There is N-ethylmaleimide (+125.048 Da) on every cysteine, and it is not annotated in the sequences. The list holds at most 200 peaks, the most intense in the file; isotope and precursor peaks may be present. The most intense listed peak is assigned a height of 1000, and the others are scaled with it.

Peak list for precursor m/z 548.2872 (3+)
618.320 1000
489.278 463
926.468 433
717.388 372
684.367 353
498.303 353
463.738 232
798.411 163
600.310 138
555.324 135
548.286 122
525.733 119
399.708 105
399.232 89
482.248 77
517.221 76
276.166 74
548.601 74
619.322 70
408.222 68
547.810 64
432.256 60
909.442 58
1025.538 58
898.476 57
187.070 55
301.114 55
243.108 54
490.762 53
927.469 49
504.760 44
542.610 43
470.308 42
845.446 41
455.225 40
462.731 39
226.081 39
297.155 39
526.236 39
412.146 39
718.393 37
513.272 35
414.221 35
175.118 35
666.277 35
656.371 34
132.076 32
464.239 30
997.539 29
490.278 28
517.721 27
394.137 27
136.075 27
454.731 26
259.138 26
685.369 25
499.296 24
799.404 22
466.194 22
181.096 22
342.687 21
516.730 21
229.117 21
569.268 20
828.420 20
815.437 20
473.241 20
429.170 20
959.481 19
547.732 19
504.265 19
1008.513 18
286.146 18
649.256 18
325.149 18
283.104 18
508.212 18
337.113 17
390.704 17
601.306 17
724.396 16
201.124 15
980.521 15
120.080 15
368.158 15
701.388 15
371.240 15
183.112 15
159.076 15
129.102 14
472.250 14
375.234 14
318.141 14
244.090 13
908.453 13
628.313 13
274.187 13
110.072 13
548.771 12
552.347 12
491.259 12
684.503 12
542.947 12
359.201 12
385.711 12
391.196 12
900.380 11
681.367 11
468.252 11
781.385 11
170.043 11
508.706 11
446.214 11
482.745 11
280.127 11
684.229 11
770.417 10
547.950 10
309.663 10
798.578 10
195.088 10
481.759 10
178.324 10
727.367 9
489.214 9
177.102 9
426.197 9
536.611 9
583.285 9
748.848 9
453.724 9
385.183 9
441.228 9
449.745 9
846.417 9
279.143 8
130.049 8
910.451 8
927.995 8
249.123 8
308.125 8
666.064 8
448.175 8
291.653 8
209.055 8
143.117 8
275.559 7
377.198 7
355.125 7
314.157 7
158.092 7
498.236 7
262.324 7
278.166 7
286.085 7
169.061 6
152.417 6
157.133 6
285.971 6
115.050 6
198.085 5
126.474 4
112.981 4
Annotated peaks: y6 = 618.320; y5 = 489.278; b8 = 926.468; y7 = 717.388; b6 = 684.367; b4 = 498.303; b8++ = 463.738; b7 = 798.411; y6-H2O = 600.310; b5 = 555.324; prec+++ = 548.286; b7++ = 399.708; b3 = 399.232; y2 = 276.166; y6 13C = 619.322; y4 = 432.256; b8-NH3 = 909.442; b9 = 1025.538; a8 = 898.476; int GE = 187.070; int GEN = 301.114; int NQ = 243.108; b8 13C = 927.469; b9-NH3++ = 504.760; prec-NH3+++ = 542.610; a4 = 470.308; y8 = 845.446; b8-NH3++ = 455.225; int EN-H2O = 226.081; y7 13C = 718.393; b9++ = 513.272; y8-H2O++ = 414.221; y1 = 175.118; a6 = 656.371; b8++ 13C = 464.239; a9 = 997.539; y5 13C = 490.278; b8-H2O++ = 454.731; y2-NH3 = 259.138; b6 13C = 685.369; b6++ = 342.687; int VE = 229.117; y8-NH3 = 828.420; int GENQ = 429.170; y9 = 959.481; b9-H2O++ = 504.265; b9-NH3 = 1008.513; int GEN-H2O = 283.104; b7-H2O++ = 390.704; int VT = 201.124; a3 = 371.240; int VT-H2O = 183.112; int GE-CO = 159.076; y5-NH3 = 472.250; y3 = 375.234; int EN = 244.090; b8-H2O = 908.453; prec-NH3+++ 13C = 542.947; y7++ = 359.201; b7-NH3++ = 391.196; b7-NH3 = 781.385; a7 = 770.417; y6++ = 309.663; b8-NH3 13C = 910.451; y1-NH3 = 158.092; b5++ = 278.166; int GE-H2O = 169.061; int GG = 115.050
Proposed sequence: RELVGENQVEGGVTR
Conf.: firm
Modifications: none; Monoisotopic mass: 1641.8434 Da; Mass error: -2.2 ppm; Share of listed intensity explained: 76%; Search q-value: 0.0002; Residues the ladder does not order: R1-L3

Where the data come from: The study's record names Yarrowia lipolytica and Rhodotorula toruloides. The sample: strain: IFO0880; material: cells; method: label-free data-dependent acquisition, Orbitrap Fusion Lumos. Digestion was done with trypsin. Frag. method: HCD.